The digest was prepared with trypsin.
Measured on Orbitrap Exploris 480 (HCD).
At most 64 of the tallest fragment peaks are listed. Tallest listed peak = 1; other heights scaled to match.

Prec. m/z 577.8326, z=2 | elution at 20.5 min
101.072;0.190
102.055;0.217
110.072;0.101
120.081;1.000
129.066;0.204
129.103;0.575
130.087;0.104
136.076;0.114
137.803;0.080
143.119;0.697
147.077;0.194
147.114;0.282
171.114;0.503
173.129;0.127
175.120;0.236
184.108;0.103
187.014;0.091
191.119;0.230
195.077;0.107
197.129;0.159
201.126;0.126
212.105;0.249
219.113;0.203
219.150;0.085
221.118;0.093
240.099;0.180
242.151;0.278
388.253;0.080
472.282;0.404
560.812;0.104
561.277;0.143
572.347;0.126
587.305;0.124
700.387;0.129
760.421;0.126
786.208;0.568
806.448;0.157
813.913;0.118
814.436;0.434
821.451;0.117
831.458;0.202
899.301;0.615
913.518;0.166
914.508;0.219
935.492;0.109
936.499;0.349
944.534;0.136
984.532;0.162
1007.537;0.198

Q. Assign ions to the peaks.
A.
| m/z | ion |
|---|---|
| 102.055 | immonium E |
| 129.103 | y1-H2O |
| 130.087 | y1-NH3 |
| 143.119 | a2 |
| 147.114 | y1 |
| 171.114 | b2 |
| 242.151 | b3 |
| 472.282 | y4 |
| 587.305 | y5 |
| 700.387 | y6 |
| 814.436 | y7 |
| 984.532 | y9 |

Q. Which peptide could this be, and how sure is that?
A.
1) VAAVNLDPVEK [90%]

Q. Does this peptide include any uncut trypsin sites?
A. No site was missed.

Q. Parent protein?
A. AmmeMemoRadiSam system radical SAM enzyme (amrS, A0A4V0YR18, Solidesulfovibrio carbinolicus), residues 52 to 62.

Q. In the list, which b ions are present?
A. b2 and b3.

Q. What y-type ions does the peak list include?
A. y1, y4, y5, y6, y7 and y9.